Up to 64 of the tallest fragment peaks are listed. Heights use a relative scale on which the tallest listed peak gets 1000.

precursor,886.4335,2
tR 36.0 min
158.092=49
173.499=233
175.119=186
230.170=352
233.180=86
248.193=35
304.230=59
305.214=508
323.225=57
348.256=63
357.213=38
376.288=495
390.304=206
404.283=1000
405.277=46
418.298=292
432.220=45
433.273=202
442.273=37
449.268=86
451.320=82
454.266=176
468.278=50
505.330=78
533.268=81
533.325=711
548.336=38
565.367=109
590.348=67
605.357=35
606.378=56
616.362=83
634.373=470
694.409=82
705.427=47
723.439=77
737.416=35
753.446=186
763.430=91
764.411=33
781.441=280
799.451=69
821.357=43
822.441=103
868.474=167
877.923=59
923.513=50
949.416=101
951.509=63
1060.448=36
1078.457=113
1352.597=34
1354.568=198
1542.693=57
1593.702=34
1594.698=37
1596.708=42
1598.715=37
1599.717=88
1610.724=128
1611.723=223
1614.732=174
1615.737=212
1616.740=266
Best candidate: [TMTpro]-IFEEQC[Carbamidomethyl]QTQER
Certainty: almost certain
Chemical formula: C68[13C]7H119N19[15N]2O26S
Theoretical neutral mass: 1770.8531 Da
Backbone bonds with an ion: 8 of 10
Peak labels:
y1 175.119
y3 432.220
y4 533.268
y6 821.357
y7 949.416
y8 1078.457
y10 1354.568
b1 418.298
b2 565.367
b3 694.409
b5 951.509
y1-NH3 158.092
y8-H2O 1060.448
a1 390.304
a5 923.513
p-NH3²⁺ 877.923
tag ion 305.214

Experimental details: Sample source (organism): Rattus norvegicus. Experimental condition: material: whole brain. Cleavage enzyme: trypsin. Run on Orbitrap Fusion, fragmented with HCD.